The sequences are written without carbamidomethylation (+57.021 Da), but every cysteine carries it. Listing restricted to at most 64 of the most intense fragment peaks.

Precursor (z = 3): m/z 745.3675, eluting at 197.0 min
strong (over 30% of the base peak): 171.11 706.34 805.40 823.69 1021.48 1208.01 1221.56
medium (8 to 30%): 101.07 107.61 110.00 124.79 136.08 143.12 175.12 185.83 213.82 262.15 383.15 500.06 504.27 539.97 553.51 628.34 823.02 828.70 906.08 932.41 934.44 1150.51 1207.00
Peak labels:
175.12: y1 +R
262.15: y2 +S
504.27: y4 +IE
706.34: y6 +SD
805.40: y7 +V
934.44: y8 +E
1021.48: y9 +S
1150.51: y10 +E
1221.56: y11 +A
171.11: b2 +VA
143.12: a2
101.07: imm. Q
Possible sequences:
1. VAVTASEVQQAESEVSDIESR: firm, 99%
Mods: none
Error: +4.3 ppm
Source protein: Melanophilin (MLPH, Q9BV36)
Location: 469-489
Measured neutral mass: 2233.081 Da

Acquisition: Taxon: Homo sapiens. Conditions of this sample: fraction: 03. The peptides come from proteins digested with trypsin. Fragmentation technique: HCD.